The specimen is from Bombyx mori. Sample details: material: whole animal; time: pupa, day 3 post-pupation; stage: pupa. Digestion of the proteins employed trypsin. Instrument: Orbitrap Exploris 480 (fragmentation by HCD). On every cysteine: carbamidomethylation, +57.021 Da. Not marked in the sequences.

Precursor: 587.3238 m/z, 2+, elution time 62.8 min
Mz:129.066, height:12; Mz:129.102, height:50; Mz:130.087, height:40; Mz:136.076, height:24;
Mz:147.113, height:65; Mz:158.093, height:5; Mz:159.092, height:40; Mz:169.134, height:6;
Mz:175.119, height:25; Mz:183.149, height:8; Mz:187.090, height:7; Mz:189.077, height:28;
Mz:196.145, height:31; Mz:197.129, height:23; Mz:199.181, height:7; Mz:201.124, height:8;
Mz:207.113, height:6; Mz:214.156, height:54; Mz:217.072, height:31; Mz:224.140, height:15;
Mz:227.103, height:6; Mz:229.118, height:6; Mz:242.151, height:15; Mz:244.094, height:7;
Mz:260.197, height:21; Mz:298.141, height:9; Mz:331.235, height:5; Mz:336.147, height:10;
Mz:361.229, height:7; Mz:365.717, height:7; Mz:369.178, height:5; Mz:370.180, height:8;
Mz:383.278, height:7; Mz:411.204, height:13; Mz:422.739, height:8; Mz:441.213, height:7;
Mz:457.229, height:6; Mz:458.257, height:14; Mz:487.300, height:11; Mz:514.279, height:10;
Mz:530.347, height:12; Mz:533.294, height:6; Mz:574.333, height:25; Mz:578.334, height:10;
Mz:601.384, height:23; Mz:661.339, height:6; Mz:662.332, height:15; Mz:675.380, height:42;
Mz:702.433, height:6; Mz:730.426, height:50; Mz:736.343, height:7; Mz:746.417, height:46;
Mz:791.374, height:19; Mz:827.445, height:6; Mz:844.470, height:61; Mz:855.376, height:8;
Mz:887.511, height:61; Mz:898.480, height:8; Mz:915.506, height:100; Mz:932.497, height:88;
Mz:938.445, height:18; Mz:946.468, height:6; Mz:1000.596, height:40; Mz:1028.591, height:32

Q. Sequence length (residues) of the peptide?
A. 11 amino acid residues.

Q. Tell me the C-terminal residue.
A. Arginine [R].

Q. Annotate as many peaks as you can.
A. 932.50 y9, 214.16 a2, 746.42 y8, 675.38 y7, 159.09 immonium W, 175.12 y1, 574.33 y6, 224.14 b2-H2O, 242.15 b2, 411.20 b3-NH3, 487.30 y5, 158.09 y1-NH3

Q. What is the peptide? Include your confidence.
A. QIWATSGGVVR
Posterior probability: 99%
Other contenders: none found

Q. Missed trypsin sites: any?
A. Missed sites: 0.

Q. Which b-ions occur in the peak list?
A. b2.